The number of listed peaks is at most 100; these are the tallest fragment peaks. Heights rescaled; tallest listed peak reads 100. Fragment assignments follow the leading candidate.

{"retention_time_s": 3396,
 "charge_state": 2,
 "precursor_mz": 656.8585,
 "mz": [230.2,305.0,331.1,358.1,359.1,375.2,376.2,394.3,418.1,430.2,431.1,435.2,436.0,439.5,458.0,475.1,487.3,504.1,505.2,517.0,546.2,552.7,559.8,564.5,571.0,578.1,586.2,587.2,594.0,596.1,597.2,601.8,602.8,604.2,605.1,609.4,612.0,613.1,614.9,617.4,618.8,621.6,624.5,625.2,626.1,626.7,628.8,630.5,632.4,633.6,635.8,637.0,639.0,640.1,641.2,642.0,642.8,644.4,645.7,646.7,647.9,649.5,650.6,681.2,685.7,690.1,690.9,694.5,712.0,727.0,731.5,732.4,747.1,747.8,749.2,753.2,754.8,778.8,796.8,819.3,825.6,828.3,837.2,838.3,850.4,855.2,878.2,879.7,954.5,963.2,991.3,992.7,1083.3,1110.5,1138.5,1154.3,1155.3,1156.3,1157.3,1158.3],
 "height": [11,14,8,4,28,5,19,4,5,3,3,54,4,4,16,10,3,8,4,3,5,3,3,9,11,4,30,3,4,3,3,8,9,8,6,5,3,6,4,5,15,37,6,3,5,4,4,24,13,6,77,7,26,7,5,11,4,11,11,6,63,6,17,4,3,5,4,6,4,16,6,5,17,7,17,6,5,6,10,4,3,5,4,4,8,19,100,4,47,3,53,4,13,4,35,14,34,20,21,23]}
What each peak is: y3 +IFR (435.2) | y5 +YE (727.0) | y6 +Q (855.2) | y7 +V (954.5) | b1 +[TMT6plex]-E (359.1) | b2 +V (458.0) | b3 +Q (586.2) | b4 +Y (749.2) | b5 +E (878.2) | b6 +I (991.3) | b7 +F (1138.5) | y2-NH3 (305.0) | y3-NH3 (418.1) | y4-H2O (546.2) | y6-H2O (837.2) | a1 (331.1) | a2 (430.2) | prec-H2O++ (647.9) | y3 M+1 (436.0) | b3 M+1 (587.2)
Peptide call: [TMT6plex]-EVQYEIFR, 0.99
Formula: C58[13C]4H94N13[15N]O17
Calculated mass: 1311.7026 Da
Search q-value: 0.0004
Protein match: Teneurin-4 (Tenm4, Q3UHK6)
Position in protein: 2155-2162

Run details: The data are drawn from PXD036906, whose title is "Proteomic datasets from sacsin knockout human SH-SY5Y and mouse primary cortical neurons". Organism(s): Mus musculus. Protease used: trypsin. Fragmentation by CID. Fragment m/z values are accurate only to about 0.5.